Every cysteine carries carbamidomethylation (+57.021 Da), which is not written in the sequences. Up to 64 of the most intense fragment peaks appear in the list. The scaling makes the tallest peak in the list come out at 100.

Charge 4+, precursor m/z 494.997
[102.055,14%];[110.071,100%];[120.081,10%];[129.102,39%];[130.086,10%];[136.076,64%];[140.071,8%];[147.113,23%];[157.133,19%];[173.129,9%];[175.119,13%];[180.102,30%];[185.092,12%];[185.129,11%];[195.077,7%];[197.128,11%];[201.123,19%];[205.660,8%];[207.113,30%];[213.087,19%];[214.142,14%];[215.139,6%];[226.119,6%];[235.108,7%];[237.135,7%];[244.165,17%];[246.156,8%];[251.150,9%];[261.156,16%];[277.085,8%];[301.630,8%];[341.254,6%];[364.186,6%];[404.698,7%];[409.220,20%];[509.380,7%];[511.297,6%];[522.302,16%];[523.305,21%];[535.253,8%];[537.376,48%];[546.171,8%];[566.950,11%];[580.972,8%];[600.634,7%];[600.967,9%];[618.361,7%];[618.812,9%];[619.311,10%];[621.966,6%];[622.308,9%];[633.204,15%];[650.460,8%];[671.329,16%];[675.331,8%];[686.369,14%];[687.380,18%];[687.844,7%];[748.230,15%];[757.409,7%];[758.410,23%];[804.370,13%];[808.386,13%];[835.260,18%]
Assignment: LM[Oxidation]ETLHVESLHCLHNK
P(correct): 0.90
Modified residues: oxidation on M2 | Formula: C84H137N25O26S2 | Calculated mass: 1975.9608 Da | Matched intensity: 29% | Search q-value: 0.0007 | Source protein: Alpha-2-antiplasmin isoform X1 (serpinf2.L, A0A1L8HD88) | Location: 265-280 | Organism: Xenopus laevis
Assigned peaks:
[102.055,14%] imm(E);[110.071,100%] imm(H);[120.081,10%] ?;[129.102,39%] y1-H2O;[130.086,10%] y1-NH3;[136.076,64%] ?;[140.071,8%] ?;[147.113,23%] y1;[157.133,19%] ?;[173.129,9%] ?;[175.119,13%] ?;[180.102,30%] ?;[185.092,12%] ?;[185.129,11%] ?;[195.077,7%] ?;[197.128,11%] b2-CH4SO;[201.123,19%] ?;[205.660,8%] ?;[207.113,30%] ?;[213.087,19%] ?;[214.142,14%] ?;[215.139,6%] ?;[226.119,6%] ?;[235.108,7%] ?;[237.135,7%] ?;[244.165,17%] ?;[246.156,8%] ?;[251.150,9%] ?;[261.156,16%] y2;[277.085,8%] ?;[301.630,8%] ?;[341.254,6%] ?;[364.186,6%] ?;[404.698,7%] y6++;[409.220,20%] ?;[509.380,7%] ?;[511.297,6%] y4;[522.302,16%] ?;[523.305,21%] ?;[535.253,8%] ?;[537.376,48%] ?;[546.171,8%] ?;[566.950,11%] ?;[580.972,8%] ?;[600.634,7%] ?;[600.967,9%] ?;[618.361,7%] ?;[618.812,9%] y10++;[619.311,10%] y10++ M+1;[621.966,6%] y15+++;[622.308,9%] ?;[633.204,15%] ?;[650.460,8%] ?;[671.329,16%] y5;[675.331,8%] ?;[686.369,14%] ?;[687.380,18%] ?;[687.844,7%] ?;[748.230,15%] ?;[757.409,7%] ?;[758.410,23%] ?;[804.370,13%] ?;[808.386,13%] y6;[835.260,18%] ?

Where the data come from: Organism of origin: Xenopus laevis. Sample conditions: material: calvaria bone (frontoparietal); time: stage NF60 (metamorphic tadpole). Cleavage enzyme: trypsin. Instrument = Q Exactive HF-X; fragmentation = HCD.